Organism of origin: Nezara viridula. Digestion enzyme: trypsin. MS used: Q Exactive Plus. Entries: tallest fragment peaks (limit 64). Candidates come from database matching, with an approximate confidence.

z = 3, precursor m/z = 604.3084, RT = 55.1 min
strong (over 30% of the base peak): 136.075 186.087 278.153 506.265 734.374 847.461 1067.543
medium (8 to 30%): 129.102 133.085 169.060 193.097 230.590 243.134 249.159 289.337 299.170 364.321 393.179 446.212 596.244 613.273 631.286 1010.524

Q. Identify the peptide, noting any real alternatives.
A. GQLSGGMIGYIEVLDMK, 99%

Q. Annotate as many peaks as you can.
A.
- y1-18, 129.102
- immonium Y, 136.075
- b2-17, 169.060
- b2, 186.087
- int. IE, 243.134
- y2, 278.153
- b3, 299.170
- y3, 393.179
- y4, 506.265
- b7-18, 613.273
- b7, 631.286
- y6, 734.374
- y7, 847.461
- y8, 1010.524
- y9, 1067.543

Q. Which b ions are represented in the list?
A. b2, b3 and b7.